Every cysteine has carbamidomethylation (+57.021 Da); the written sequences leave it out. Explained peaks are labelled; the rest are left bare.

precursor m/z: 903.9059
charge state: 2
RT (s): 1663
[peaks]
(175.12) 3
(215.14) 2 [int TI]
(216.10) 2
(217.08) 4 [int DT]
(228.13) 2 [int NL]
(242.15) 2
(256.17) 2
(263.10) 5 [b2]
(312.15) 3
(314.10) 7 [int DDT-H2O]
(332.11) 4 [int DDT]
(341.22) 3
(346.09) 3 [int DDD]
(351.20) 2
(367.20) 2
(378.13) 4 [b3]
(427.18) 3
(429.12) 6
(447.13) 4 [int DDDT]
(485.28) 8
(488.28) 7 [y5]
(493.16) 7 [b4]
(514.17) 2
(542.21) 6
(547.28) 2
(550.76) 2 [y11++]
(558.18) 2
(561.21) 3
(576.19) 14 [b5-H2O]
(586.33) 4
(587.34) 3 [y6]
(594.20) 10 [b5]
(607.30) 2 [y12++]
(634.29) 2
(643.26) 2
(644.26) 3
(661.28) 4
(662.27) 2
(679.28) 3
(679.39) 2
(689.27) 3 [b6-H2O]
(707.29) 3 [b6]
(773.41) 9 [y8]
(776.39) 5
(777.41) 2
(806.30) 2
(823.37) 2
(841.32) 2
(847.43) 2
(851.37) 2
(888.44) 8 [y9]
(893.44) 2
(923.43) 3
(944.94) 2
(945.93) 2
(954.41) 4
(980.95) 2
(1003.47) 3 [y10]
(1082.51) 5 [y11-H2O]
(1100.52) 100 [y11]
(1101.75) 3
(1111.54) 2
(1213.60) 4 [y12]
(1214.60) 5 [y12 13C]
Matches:
1. FDDDTIPDDGEVGGNLK, probability 99%
Modified residues: none | Molecular formula: C76H115N19O32 | Monoisotopic mass: 1805.7956 Da | Source protein: Myosin IB heavy chain (LOC104243417, A0A1U7XY44) | Protein positions: 18-34 | Observed mass: 1805.797 Da

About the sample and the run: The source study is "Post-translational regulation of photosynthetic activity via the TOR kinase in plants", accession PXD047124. The specimen is from Nicotiana benthamiana. Enzymatic digestion was performed using trypsin. Instrument = Q Exactive; fragmentation = HCD.